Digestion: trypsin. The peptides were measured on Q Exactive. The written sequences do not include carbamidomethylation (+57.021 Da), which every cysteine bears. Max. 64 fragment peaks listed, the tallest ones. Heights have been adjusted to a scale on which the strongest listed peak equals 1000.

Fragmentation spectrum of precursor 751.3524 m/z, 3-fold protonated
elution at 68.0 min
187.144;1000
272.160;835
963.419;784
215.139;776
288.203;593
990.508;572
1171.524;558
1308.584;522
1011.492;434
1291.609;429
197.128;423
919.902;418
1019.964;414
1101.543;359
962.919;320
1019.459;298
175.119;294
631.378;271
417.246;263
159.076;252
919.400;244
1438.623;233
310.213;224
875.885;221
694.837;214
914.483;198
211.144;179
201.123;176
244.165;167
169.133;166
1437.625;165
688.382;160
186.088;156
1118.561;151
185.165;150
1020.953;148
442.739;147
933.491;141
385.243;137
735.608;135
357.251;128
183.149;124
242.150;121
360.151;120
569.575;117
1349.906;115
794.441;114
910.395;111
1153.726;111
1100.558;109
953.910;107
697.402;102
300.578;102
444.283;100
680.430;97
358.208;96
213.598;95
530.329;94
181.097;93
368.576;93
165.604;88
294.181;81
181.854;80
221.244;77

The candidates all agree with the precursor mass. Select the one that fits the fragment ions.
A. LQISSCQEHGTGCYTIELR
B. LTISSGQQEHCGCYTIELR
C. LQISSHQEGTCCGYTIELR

Option: B; peptide: LTISSGQQEHCGCYTIELR. The counts of b and y ions that match are 8 for A, 15 for B and 9 for C.

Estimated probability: 99%
Assigned peaks:
| m/z | ion |
|---|---|
| 175.12 | y1 |
| 186.09 | int(GQ) |
| 187.14 | a2 |
| 197.13 | b2-H2O |
| 201.12 | int(IS) |
| 215.14 | b2 |
| 288.20 | y2 |
| 310.21 | b3-H2O |
| 360.15 | int(SSGQ) |
| 417.25 | y3 |
| 530.33 | y4 |
| 631.38 | y5 |
| 794.44 | y6 |
| 875.89 | y14²⁺ |
| 910.40 | y15-H2O²⁺ |
| 919.40 | y15²⁺ |
| 919.90 | y15²⁺ M+1 |
| 953.91 | y16-H2O²⁺ |
| 962.92 | y16²⁺ |
| 1011.49 | y8 |
| 1019.46 | y17²⁺ |
| 1019.96 | y17²⁺ M+1 |
| 1171.52 | y9 |
| 1308.58 | y10 |
| 1437.63 | y11 |
| 1438.62 | y11 M+1 |